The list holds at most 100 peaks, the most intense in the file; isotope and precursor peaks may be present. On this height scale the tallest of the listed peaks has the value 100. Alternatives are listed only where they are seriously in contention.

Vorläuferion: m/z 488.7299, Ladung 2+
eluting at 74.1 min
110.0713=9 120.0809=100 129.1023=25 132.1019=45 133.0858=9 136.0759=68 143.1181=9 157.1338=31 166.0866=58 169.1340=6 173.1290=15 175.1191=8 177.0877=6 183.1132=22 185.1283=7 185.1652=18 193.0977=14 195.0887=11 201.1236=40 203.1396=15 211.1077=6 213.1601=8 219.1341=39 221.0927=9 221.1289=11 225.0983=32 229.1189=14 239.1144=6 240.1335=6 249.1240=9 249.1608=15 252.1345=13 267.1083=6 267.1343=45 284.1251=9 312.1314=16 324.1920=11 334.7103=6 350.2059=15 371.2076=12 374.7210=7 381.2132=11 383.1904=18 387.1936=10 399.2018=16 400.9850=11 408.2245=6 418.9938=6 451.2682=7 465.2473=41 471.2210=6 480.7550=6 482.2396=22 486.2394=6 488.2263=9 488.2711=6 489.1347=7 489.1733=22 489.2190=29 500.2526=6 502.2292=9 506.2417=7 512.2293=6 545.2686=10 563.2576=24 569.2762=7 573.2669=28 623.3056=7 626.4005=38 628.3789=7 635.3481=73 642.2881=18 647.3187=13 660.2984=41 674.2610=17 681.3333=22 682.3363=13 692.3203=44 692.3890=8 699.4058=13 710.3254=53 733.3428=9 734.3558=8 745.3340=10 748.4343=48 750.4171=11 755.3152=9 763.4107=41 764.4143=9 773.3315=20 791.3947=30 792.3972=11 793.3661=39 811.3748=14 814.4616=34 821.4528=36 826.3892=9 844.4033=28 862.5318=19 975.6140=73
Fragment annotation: [(110.0713, "imm H"), (120.0809, "imm F"), (166.0866, "y1+"), (225.0983, "b2+"), (249.1240, "y2-H2O+"), (252.1345, "int. PPG"), (267.1343, "y2+"), (312.1314, "b3+"), (399.2018, "int. PPGF"), (471.2210, "y4+"), (500.2526, "int. PPGFT"), (506.2417, "b5+"), (563.2576, "b6+"), (647.3187, "y6-H2O+"), (682.3363, "a7+"), (692.3203, "b7-H2O+"), (710.3254, "b7+"), (734.3558, "y7-H2O+"), (793.3661, "b8-H2O+"), (811.3748, "b8+")]
Possible identities:
* SHSPPGFTF	0.99
Mods: none | Formula: C46H61N11O13 | Precursor error: +0.2 ppm | Intensity explained: 27% | Bond coverage: 6 of 8 | Protein match: Mucin-3B (MUC3B, Q9H195) | Organism: Homo sapiens | Order taken from the database: S1-H2

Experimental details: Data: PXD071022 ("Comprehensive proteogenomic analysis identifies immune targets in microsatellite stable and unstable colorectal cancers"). Biological source: Homo sapiens. The sample: material: primary tumor tissue (colon); clinical group: colorectal adenocarcinoma; extract: HLA class I peptides (W6/32 immunoprecipitation). Enzyme field: none; sample not digested. Run on Orbitrap Ascend.